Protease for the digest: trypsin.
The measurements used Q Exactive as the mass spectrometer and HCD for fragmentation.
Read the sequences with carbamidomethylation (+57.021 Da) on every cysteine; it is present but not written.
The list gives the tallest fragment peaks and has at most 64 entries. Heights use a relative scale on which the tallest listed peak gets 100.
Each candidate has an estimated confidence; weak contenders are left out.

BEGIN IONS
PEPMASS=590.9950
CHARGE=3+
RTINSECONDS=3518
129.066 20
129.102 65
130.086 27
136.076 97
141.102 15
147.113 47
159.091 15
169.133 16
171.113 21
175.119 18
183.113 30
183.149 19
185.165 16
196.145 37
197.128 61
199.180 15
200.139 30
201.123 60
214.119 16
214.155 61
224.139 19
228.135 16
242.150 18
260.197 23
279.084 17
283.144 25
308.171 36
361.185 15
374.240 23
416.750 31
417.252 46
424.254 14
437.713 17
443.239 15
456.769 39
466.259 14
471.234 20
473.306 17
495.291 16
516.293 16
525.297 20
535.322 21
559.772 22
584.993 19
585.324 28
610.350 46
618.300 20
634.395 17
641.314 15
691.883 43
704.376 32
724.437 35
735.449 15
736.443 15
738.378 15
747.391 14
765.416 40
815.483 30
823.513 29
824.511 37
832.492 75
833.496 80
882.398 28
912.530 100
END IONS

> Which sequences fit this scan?
QIFYGLHPGWVVNLK (confidence 0.99)

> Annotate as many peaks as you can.
y8 912.530 | immonium Y 136.076 | y1-H2O 129.102 | a2 214.155 | y1 147.113 | y11^2 610.350 | y12^2 691.883 | y13^2 765.416 | y8^2 456.769 | GLH internal 308.171 | b6-H2O 704.376 | NL-CO internal 200.139 | y7 815.483 | parent-NH3^3 585.324 | y1-NH3 130.086 | y2 260.197 | y3 374.240 | GL internal 171.113 | y9^2 525.297 | YGLH internal 471.234 | parent-H2O^3 584.993 | b2-H2O 224.139 | b2 242.150 | y4 473.306 | NL internal 228.135 | VN internal 214.119 | immonium W 159.091 | b13-H2O^2 747.391

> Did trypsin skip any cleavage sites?
None.

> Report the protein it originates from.
Large ribosomal subunit protein uL15m (PSYICH_LOCUS8606, A0A9P0D053), residues 259 to 273.

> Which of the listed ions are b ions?
b2.

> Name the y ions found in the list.
y1, y2, y3, y4, y7, y8, y9, y11, y12 and y13.